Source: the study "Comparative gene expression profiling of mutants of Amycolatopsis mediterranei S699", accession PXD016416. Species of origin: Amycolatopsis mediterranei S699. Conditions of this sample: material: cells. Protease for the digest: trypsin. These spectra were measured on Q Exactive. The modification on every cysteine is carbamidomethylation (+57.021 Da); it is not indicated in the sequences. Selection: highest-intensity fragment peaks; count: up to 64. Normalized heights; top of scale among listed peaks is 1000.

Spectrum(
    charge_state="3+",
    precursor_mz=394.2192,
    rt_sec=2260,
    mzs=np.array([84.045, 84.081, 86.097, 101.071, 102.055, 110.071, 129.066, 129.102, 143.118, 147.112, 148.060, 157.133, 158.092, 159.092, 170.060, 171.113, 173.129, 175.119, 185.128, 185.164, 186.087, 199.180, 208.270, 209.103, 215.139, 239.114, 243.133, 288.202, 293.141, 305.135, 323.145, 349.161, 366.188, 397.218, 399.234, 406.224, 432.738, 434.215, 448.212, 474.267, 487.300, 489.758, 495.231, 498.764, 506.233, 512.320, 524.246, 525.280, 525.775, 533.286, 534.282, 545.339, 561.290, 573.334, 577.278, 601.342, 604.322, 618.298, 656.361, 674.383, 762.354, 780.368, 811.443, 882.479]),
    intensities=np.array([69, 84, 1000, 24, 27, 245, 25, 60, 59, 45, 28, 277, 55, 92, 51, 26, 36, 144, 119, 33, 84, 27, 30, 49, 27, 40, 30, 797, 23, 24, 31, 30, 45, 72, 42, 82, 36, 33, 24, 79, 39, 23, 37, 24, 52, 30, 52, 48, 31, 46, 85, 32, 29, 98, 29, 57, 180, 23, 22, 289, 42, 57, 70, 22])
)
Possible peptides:
- LANAHTVADLR | 0.99
Elemental formula: C50H85N17O16
Error: -0.2 ppm
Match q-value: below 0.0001
Measured neutral mass: 1179.636 Da
Order taken from the database: A8-D9
Annotation: 86.097 is imm. L/I; 288.202 is y2; 674.383 is y6; 157.133 is a2; 110.071 is imm. H; 175.119 is y1; 185.128 is b2; 573.334 is y5; 534.282 is y10++; 186.087 is internal-AN; 406.224 is y7++; 474.267 is y4; 397.218 is y7-H2O++; 811.443 is y7; 143.118 is internal-VA-CO; 158.092 is y1-NH3; 209.103 is internal-AH; 525.280 is y10-H2O++; 239.114 is internal-HT; 432.738 is y8-H2O++; 323.145 is internal-NAH; 525.775 is y10-NH3++; 171.113 is internal-VA; 498.764 is y9++; 489.758 is y9-H2O++; 882.479 is y8